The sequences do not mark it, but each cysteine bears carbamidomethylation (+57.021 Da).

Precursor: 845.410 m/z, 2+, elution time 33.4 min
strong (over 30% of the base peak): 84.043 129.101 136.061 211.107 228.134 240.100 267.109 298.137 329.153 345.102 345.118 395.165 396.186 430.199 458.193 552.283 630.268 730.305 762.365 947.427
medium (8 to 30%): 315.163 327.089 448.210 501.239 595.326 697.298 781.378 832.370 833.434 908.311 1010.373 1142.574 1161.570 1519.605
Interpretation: N[Deamidated]GGDIATINATNVDADK
Probability correct: 0.85
Runners-up: none found
Modifications: deamidation on N1 | Elemental formula: C68H112N20O30 | Theoretical neutral mass: 1688.7853 Da | Matched intensity: 36% | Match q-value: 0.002 | Neutral mass: 1688.805 Da | Order not fixed by the main ion series: N1-D4, N9-A10, T11-V13, D14-K17
Peak annotations: y1-H2O = 129.101, y3-H2O = 315.163, b4-H2O = 327.089, b4 = 345.102, y4-H2O = 430.199, y4 = 448.210, b5 = 458.193, b7 = 630.268, y7 = 762.365, y9 = 947.427, y11 = 1161.570

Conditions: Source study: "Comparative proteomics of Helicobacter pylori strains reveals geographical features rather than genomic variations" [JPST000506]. Experimental condition: organism: Helicobacter pylori. Protease: trypsin.